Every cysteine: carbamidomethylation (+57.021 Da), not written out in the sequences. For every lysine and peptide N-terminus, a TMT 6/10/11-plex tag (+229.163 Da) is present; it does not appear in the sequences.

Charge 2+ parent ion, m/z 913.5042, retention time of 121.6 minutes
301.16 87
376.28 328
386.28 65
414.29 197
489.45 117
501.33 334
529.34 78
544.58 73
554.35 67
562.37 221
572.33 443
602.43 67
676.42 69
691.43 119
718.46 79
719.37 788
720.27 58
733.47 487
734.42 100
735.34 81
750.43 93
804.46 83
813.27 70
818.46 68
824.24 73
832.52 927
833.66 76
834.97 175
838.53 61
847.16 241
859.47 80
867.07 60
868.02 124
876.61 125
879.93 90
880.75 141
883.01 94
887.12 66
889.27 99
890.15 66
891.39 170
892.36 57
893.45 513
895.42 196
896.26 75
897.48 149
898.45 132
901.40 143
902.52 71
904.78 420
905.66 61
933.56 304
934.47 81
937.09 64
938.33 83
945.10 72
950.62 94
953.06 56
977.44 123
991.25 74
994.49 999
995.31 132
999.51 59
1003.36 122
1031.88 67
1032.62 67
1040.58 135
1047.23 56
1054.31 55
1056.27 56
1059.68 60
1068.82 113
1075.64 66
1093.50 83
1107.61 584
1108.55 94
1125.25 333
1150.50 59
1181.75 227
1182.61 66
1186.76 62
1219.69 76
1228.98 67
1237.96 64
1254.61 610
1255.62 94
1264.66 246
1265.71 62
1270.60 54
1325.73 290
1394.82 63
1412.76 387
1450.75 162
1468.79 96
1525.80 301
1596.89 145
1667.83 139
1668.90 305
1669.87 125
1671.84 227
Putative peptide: ALSAFLTCGNWK
Confidence: 99%
PTMs: only the fixed ones; Formula: C78[13C]8H134N18[15N]2O21S; Error: -1.3 ppm; Bond coverage: 11 of 11; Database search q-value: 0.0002; Protein match: Elongator complex protein 1 (ELP1, O95163); Organism: Homo sapiens; Neutral mass: 1824.994 Da
What each peak is:
376.28: y1
562.37: y2
676.42: y3
733.47: y4
893.45: y5
994.49: y6
1107.61: y7
1254.61: y8
1325.73: y9
1412.76: y10
1525.80: y11
301.16: b1
414.29: b2
501.33: b3
572.33: b4
719.37: b5
832.52: b6
933.56: b7
1093.50: b8
1150.50: b9
1264.66: b10
1450.75: b11
977.44: y6-NH3
1394.82: y10-H2O
554.35: b4-H2O
1075.64: b8-H2O
386.28: a2
691.43: a5
904.78: prec-H2O++
720.27: b5 M+1
734.42: y4 M+1
833.66: b6 M+1
934.47: b7 M+1
995.31: y6 M+1
1108.55: y7 M+1
1255.62: y8 M+1
1265.71: b10 M+1

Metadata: The analysed material came from Homo sapiens. Experimental condition: fraction: 17. Proteins were cut into peptides with trypsin. The fragmentation method was CID, and the measurements were made on Orbitrap Fusion Lumos. Fragment masses are of low resolution, good to about 0.5 m/z.